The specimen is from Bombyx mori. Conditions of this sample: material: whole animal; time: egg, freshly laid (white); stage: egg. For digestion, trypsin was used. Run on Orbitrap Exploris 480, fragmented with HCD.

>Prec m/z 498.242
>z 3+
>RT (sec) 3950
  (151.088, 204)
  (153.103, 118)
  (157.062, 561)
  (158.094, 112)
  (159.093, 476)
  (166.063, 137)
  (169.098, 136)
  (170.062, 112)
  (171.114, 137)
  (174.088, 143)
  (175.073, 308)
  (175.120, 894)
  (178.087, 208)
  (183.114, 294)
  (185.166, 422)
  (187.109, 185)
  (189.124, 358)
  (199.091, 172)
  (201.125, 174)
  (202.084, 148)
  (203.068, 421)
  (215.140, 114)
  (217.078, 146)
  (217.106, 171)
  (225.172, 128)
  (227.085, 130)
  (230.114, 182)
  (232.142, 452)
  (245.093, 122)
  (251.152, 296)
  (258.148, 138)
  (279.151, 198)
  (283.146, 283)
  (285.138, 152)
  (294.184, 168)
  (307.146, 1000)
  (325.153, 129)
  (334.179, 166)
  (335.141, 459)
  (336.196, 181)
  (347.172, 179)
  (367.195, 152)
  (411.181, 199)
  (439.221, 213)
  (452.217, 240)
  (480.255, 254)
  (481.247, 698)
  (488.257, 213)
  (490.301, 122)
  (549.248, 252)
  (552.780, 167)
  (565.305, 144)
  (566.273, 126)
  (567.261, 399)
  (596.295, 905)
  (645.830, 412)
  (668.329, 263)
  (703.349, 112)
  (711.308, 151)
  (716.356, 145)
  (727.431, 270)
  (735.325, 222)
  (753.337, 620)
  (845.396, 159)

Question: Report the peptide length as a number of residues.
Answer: Residues: 12.

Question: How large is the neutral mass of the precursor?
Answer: 1491.704 Da, obtained as 3 × (m/z − 1.00728).

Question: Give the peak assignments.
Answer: y1 175.120, y5 2+ 367.195, y7 2+ 488.257, y8 2+ 552.780, y9 2+ 596.295, y10 2+ 645.830, y11 2+ 703.349, b2 203.068, y1-NH3 158.094, y5-NH3 716.356, y6-NH3 845.396, a2 175.073, imm. W 159.093

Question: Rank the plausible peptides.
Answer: SDVSELETWRDR (confident)

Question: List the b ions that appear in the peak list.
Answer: b2.

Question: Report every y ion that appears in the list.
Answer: y1, y5, y7, y8, y9, y10 and y11.

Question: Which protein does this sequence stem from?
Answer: Phenoloxidase subunit 1 (Q27451), residues 306 to 317; it is shared, with other genes numbering 2.

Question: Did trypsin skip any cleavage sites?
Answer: 1: after R10.